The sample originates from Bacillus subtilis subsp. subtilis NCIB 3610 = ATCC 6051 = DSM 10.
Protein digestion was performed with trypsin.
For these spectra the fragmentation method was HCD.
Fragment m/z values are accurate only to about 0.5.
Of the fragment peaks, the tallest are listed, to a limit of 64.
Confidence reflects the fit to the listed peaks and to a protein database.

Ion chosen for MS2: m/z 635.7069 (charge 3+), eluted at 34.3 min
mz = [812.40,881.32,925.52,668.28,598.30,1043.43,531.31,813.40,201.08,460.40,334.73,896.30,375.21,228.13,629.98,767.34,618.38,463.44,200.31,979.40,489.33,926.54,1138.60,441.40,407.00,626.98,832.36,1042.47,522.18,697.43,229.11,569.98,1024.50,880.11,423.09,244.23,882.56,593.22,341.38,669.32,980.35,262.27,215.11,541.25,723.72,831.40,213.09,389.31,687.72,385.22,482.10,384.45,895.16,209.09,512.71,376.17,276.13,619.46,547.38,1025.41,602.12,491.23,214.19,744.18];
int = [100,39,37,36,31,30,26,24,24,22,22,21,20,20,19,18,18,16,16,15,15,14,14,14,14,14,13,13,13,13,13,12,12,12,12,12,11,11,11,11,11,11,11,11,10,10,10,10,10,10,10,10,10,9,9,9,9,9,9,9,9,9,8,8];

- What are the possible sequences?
    RLASLGVDLVNVHAAGGKK | 0.99

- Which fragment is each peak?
  y7(2+): 334.73
y4: 389.31
y9(2+): 441.40
b9(2+): 463.44
y10(2+): 491.23
b10(2+): 512.71
y6: 531.31
b5: 541.25
y11(2+): 547.38
b11(2+): 569.98
b6: 598.30
precursor-18(3+): 629.98
y7: 668.28
y7 isotope: 669.32
b7: 697.43
y8: 767.34
b8: 812.40
b8 isotope: 813.40
b18(2+): 880.11
y9: 881.32
b9: 925.52
b9 isotope: 926.54
b10: 1024.50
b10 isotope: 1025.41
b11: 1138.60

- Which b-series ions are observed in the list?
  b5, b6, b7, b8, b9, b10, b11 and b18.